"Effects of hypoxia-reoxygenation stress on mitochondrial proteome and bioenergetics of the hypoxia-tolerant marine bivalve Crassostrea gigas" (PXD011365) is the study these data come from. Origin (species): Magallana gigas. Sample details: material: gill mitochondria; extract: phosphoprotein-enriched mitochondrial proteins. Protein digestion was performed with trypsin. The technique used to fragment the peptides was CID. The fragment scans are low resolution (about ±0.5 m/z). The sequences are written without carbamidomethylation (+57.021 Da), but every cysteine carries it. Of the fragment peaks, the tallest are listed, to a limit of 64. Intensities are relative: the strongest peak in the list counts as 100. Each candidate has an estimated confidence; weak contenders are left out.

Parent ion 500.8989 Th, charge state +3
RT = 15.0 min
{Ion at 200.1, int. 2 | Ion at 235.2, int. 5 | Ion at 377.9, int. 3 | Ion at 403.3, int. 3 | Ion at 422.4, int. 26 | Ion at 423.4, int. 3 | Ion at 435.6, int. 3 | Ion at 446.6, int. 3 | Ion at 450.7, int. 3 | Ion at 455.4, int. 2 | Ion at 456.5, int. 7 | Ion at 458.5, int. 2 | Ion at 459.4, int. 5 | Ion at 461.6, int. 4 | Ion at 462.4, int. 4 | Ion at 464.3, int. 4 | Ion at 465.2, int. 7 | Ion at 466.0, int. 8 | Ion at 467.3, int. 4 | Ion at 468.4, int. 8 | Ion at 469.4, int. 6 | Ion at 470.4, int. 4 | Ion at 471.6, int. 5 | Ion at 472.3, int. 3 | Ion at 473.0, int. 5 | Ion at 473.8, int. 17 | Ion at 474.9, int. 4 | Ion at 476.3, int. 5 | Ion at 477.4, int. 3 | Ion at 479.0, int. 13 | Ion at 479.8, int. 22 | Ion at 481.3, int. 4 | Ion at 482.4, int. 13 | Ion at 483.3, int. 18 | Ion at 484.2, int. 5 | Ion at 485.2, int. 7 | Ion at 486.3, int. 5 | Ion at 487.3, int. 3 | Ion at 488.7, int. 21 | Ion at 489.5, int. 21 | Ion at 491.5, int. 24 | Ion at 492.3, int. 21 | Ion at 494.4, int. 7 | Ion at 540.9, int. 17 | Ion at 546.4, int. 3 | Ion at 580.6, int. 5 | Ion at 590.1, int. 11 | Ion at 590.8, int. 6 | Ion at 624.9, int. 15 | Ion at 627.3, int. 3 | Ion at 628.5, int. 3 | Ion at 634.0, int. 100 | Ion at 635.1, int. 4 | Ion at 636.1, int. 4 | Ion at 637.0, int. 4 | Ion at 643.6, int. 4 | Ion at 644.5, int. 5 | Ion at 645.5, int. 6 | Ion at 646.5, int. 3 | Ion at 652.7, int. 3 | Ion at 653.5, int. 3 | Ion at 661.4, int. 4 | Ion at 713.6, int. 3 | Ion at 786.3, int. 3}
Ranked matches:
  SM[+15.9949]SVYCSPNKPSK (prob. 0.90)
Elemental formula: C62H101N17O22S2
Calculated mass: 1499.6749 Da
Precursor error: +0.0 ppm
Cleavages seen: 3 of 12
Precursor neutral mass: 1499.675 Da
Residues whose order the peaks leave open: S1-M2, Y5-K13
Assigned peaks: 235.2 is b2 | 540.9 is y9^2 | 590.1 is y10^2 | 624.9 is y11-H2O^2 | 634.0 is y11^2